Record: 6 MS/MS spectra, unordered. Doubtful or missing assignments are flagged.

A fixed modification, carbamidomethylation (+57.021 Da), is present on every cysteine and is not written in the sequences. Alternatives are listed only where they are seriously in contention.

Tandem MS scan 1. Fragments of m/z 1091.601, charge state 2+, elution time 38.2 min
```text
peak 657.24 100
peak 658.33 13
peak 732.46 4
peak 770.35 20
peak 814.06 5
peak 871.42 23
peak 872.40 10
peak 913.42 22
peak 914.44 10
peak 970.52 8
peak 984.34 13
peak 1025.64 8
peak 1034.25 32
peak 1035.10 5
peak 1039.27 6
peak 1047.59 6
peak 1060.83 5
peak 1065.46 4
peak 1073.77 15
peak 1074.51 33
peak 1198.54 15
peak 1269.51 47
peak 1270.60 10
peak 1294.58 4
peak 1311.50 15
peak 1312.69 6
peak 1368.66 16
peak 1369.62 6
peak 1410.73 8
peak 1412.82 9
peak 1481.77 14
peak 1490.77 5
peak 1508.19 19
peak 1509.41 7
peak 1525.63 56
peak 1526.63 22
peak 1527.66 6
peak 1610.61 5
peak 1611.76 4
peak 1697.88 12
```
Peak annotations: 657.24 = y6 | 770.35 = y7 +L | 871.42 = y8 +T | 970.52 = y9 +V | 1198.54 = y11 +NN | 1269.51 = y12 +A | 1368.66 = y13 +V | 1481.77 = y14 +L | 1610.61 = y15 +E | 1697.88 = y16 +S | 1034.25 = y19²⁺ +KLK | 913.42 = b8 | 984.34 = b9 +A | 1311.50 = b12 +NNV | 1412.82 = b13 +T | 1525.63 = b14 +L | 732.46 = y14-H2O²⁺ | 1294.58 = b12-NH3 | 658.33 = y6 iso1 | 872.40 = y8 iso1 | 914.44 = b8 iso1 | 1270.60 = y12 iso1 | 1312.69 = b12 iso1 | 1369.62 = y13 iso1 | 1526.63 = b14 iso1 | 1611.76 = y15 iso1
Putative peptide: DKLKSELVANNVTLPAGEQR (confidence 99%)
Elemental formula: C93H160N28O32 | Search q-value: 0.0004 | Protein's organism: Homo sapiens | Observed mass: 2181.187 Da

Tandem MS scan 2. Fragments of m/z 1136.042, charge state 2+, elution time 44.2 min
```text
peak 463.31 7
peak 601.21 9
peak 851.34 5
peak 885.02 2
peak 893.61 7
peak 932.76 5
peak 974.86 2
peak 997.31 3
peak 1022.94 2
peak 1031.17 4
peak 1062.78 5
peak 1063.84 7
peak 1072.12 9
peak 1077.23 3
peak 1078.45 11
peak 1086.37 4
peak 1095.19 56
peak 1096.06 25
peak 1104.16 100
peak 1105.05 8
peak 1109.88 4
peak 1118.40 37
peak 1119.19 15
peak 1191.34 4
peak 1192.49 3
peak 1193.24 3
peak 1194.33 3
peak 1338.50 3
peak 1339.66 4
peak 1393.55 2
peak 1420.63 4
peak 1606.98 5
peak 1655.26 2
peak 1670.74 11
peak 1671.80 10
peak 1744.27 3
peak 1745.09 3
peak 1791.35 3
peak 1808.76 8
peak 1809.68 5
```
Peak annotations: 463.31 = y4 | 851.34 = y7 +SWD | 1078.45 = y10 +GGL | 1670.74 = y15 | 893.61 = y16²⁺ +D | 601.21 = b5 | 1420.63 = b13 | 1808.76 = b16 +SWD | 1671.80 = y15 iso1 | 1809.68 = b16 iso1
Putative peptide: NQQDDGKM[Oxidation]FIGGLSWDTSKK (confidence 90%)
Elemental formula: C97H151N27O34S | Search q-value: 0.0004 | Protein's organism: Homo sapiens | Observed mass: 2270.069 Da

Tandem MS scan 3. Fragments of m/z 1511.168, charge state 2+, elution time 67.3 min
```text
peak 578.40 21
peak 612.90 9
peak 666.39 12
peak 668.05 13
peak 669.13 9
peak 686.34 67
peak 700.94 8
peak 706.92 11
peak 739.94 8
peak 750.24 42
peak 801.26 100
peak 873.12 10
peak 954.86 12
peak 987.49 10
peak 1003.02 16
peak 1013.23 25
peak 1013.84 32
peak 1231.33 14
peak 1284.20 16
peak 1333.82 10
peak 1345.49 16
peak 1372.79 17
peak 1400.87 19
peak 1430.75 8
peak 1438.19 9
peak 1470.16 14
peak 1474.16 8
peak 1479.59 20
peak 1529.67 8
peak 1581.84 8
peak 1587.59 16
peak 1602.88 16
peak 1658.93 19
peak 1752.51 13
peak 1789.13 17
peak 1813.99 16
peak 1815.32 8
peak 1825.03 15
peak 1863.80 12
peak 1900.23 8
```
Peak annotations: 686.34 = y6 | 801.26 = y7 +D | 1013.84 = y9 +LV | 1400.87 = y12 +EEE | 1529.67 = y13 +E | 1658.93 = y14 +E | 578.40 = b5 | 750.24 = b7 +GD | 1345.49 = b12-H2O
Putative peptide: M[Oxidation]LTESGDPEEEEEEEEELVDPLTTVR (confidence 90%)
Elemental formula: C124H197N29O56S | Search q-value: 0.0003 | Observed mass: 3020.321 Da

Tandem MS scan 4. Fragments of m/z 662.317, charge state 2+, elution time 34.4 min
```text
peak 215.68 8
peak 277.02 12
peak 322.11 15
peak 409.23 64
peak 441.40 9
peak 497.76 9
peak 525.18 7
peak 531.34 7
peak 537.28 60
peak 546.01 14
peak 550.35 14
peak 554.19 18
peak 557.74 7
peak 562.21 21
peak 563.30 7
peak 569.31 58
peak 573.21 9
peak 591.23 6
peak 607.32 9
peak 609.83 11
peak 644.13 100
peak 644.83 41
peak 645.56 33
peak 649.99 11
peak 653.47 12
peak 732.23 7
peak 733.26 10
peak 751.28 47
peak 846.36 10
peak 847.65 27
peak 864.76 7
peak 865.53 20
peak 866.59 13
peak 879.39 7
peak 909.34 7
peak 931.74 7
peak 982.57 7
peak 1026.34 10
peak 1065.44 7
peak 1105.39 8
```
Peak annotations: 322.11 = y2 +FR | 409.23 = y3 +S | 537.28 = y4 +Q | 751.28 = y6 +TL | 865.53 = y7 +N | 497.76 = y8²⁺ +E | 1065.44 = y9 +A | 573.21 = b5 | 733.26 = y6-H2O | 653.47 = precursor-H2O²⁺ | 866.59 = y7 iso1
Putative peptide: EEAENTLQSFR (confidence 99%)
Elemental formula: C55H86N16O22 | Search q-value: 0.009 | Protein's organism: Homo sapiens | Observed mass: 1322.619 Da

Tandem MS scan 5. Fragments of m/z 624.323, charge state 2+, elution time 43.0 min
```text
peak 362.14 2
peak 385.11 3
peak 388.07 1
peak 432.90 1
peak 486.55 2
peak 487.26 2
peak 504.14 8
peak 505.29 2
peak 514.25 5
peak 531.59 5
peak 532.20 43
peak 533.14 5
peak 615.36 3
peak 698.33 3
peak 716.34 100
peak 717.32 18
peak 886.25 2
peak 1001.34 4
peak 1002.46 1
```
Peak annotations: 716.34 = y6 | 1001.34 = y9 +DGI | 362.14 = b3 +VFD | 532.20 = b5 +GI | 514.25 = b5-H2O | 615.36 = precursor-H2O²⁺ | 533.14 = b5 iso1 | 717.32 = y6 iso1 | 1002.46 = y9 iso1
Putative peptide: VFDGIPPPYDK (confidence 80%)
Observed mass: 1246.631 Da

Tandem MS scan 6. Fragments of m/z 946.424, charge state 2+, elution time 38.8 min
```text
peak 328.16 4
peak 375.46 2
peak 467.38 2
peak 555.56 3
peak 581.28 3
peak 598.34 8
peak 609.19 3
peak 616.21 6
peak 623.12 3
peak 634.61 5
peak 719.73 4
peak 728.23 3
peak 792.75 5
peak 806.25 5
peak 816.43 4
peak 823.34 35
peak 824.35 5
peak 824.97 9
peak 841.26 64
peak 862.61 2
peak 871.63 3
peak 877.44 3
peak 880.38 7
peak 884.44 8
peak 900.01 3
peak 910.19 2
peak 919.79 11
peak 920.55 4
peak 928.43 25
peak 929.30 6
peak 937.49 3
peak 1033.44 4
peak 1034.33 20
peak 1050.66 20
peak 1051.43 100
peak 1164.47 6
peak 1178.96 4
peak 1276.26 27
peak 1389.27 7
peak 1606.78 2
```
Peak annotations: 728.23 = y6 | 1051.43 = y9 +PPE | 1276.26 = y11 +PQ | 824.97 = y14²⁺ +MKL | 616.21 = b5 | 841.26 = b7 +PQ | 1164.47 = b10 +PPE | 880.38 = b15²⁺ | 1033.44 = y9-H2O | 1034.33 = y9-NH3 | 598.34 = b5-H2O | 823.34 = b7-H2O | 937.49 = precursor-H2O²⁺
Putative peptide: ENMKLPQPPEGQCYSN (confidence 90%)
Elemental formula: C79H122N22O28S2 | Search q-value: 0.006 | Protein's organism: Homo sapiens | Observed mass: 1890.833 Da

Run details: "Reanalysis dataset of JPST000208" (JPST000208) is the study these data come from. Sample origin: Homo sapiens. Proteolysis: trypsin. The instrument was LTQ Orbitrap Velos. MS2 resolution: low (0.5 m/z tolerance).